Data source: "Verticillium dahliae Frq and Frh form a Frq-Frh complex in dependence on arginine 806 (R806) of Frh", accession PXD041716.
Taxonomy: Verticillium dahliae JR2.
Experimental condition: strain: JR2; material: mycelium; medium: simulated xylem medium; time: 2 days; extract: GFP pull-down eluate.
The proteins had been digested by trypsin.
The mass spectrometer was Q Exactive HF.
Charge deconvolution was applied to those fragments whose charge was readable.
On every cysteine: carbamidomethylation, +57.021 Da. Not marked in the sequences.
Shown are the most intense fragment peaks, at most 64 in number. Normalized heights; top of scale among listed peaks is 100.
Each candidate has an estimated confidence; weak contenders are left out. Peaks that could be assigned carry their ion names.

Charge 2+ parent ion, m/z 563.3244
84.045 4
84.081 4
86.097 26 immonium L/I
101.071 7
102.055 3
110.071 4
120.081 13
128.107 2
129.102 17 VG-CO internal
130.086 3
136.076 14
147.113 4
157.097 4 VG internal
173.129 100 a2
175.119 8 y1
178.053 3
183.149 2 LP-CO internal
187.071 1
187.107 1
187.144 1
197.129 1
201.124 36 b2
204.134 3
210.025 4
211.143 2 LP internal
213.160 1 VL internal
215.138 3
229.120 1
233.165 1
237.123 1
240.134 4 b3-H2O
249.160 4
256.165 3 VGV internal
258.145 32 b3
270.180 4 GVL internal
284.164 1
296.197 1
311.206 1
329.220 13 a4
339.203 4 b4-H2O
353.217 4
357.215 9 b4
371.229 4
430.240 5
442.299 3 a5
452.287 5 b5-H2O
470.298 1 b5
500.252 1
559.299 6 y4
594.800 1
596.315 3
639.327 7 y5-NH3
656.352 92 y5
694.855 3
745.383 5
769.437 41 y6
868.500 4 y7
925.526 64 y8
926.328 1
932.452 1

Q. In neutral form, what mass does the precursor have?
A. Evaluating 2 × (m/z − 1.00728) gives 1124.634 Da.

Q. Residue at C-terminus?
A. Arginine (R)

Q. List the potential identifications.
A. {"TVGVLPPTWR": "99%"}

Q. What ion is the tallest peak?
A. The signal at m/z 173.129 corresponds to a2, namely the first 2 residues (TV), charge 1+, minus CO.

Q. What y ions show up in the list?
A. y1, y4, y5, y6, y7 and y8.

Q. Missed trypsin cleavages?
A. No missed sites.